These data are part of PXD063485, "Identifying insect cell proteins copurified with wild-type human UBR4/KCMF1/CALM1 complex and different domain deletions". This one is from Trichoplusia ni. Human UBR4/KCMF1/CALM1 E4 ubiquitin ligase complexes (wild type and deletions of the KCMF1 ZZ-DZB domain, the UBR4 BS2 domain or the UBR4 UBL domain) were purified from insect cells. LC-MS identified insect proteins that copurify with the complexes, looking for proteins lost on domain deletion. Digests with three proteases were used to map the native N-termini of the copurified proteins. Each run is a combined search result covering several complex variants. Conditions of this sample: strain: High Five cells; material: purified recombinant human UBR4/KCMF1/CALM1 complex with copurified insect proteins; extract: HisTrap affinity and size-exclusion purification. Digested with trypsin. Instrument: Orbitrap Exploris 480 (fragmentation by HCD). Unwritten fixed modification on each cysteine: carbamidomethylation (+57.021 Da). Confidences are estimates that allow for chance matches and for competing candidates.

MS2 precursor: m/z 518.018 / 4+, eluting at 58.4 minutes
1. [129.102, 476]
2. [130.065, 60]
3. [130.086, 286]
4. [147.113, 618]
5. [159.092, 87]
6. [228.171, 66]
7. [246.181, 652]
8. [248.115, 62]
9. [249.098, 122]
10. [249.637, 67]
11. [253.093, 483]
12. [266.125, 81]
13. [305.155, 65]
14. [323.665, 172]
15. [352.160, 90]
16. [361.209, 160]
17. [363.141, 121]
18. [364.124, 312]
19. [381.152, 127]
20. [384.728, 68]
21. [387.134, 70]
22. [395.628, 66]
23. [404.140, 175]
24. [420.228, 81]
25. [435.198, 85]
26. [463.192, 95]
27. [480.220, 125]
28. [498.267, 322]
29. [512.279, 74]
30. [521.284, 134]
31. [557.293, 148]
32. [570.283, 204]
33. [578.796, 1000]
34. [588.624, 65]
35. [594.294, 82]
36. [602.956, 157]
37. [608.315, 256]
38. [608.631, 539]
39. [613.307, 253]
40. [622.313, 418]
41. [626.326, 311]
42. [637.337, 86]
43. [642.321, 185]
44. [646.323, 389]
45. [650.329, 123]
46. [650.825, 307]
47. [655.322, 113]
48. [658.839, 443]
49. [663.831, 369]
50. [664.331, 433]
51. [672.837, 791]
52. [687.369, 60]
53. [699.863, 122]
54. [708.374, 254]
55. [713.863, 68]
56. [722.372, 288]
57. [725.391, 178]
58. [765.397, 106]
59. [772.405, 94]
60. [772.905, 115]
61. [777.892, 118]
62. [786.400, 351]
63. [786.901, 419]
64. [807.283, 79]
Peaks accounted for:
* 147.113 = y1
* 246.181 = y2
* 361.209 = y3
* 498.267 = y4
* 249.637 = y4++
* 626.326 = y5
* 725.391 = y6
* 384.728 = b6++
* 521.284 = b8++
* 578.796 = b9++
* 622.313 = b10++
* 672.837 = b11++
* 722.372 = b12++
* 786.400 = b13++
* 570.283 = b14+++
* 608.631 = b15+++
* 129.102 = y1-H2O
* 130.086 = y1-NH3
* 228.171 = y2-H2O
* 608.315 = y5-H2O
* 305.155 = y5-NH3++
* 708.374 = y6-NH3
* 512.279 = b8-H2O++
* 613.307 = b10-H2O++
* 663.831 = b11-H2O++
* 713.863 = b12-NH3++
* 777.892 = b13-NH3++
* 253.093 = internal HD
* 266.125 = internal QH
* 352.160 = internal HDV
* 381.152 = internal QHD
* 480.220 = internal VQHD
* 159.092 = imm(W)
* 664.331 = b11-H2O++ iso1
* 786.901 = b13++ iso1
Plausible peptides:
* (+43.01)-RLIGREWSDSTVQHDVK: 0.70
Observed mass: 2068.043 Da